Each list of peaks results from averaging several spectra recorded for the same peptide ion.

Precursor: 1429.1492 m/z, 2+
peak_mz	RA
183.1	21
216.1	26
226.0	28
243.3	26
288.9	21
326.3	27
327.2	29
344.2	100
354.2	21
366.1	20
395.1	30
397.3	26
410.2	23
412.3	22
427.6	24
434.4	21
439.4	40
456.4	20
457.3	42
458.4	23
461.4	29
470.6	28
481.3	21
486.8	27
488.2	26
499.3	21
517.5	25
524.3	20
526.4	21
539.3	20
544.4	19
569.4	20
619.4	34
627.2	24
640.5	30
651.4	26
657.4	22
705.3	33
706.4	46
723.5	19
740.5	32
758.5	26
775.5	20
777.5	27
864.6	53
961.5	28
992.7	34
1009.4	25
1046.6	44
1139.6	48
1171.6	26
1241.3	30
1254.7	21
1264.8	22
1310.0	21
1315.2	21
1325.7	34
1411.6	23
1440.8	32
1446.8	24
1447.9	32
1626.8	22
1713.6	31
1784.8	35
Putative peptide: TNQIEATPAFASWDADFQSASSENAAK
Estimated confidence: 99%
Formula: C123H181N33O46
Calculated monoisotopic mass: 2856.2838 Da
Explained intensity: 45%
Backbone bonds with an ion: 17 of 26
Residues whose order the peaks leave open: T1-N2, E5-A6, P8-F10, S22-K27
Assignments:
619.4: y6
706.4: y7
777.5: y8
864.6: y9
992.7: y10
1139.6: y11
1254.7: y12
1325.7: y13
1440.8: y14
1626.8: y15
1713.6: y16
1784.8: y17
216.1: b2
344.2: b3
457.3: b4
657.4: b6
758.5: b7
326.3: b3-H2O
327.2: b3-NH3
439.4: b4-H2O
569.4: b5-NH3
640.5: b6-NH3
740.5: b7-H2O

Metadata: The sample comes from Zea mays. Fragmentation type: HCD. MS2 resolution: low (0.5 m/z tolerance).